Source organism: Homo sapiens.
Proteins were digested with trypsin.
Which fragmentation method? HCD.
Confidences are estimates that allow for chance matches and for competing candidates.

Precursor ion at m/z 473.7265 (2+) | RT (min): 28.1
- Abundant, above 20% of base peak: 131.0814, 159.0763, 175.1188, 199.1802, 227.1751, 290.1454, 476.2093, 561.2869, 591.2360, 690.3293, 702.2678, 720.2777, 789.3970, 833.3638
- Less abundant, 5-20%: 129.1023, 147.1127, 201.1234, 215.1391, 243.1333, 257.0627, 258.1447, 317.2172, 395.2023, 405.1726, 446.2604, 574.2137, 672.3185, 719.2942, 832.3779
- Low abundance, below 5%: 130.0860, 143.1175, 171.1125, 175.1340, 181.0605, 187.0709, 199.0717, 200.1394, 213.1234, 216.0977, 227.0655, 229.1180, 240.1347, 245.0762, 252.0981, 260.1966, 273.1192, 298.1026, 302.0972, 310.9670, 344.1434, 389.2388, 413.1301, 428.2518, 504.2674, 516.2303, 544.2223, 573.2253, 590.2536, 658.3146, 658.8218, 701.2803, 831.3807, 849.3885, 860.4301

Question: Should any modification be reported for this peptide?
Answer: Yes, it is modified: deamidation on N4.

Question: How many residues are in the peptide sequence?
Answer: Peptide length = 8 residues.

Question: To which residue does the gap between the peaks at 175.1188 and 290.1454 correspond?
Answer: The gap is 115.0266, which matches aspartate (D), residue mass 115.0269.

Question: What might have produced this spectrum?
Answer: LLEN(+0.98)ADDR
Probability: 99%

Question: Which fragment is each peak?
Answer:
| m/z | ion |
|---|---|
| 175.1188 | y1 |
| 290.1454 | y2 |
| 405.1726 | y3 |
| 476.2093 | y4 |
| 591.2360 | y5 |
| 720.2777 | y6 |
| 833.3638 | y7 |
| 227.1751 | b2 |
| 273.1192 | y2-NH3 |
| 573.2253 | y5-H2O |
| 574.2137 | y5-NH3 |
| 702.2678 | y6-H2O |
| 199.1802 | a2 |
| 159.0763 | int(N(+0.98)A-CO) |
| 187.0709 | int(N(+0.98)A) |
| 215.1391 | int(LE-CO) |
| 227.0655 | int(EN(+0.98)-H2O) |
| 243.1333 | int(LE) |
| 245.0762 | int(EN(+0.98)) |
| 302.0972 | int(N(+0.98)AD) |

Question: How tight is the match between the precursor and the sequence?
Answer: The calculated value is m/z 473.7274, and the resulting error is -2.0 ppm.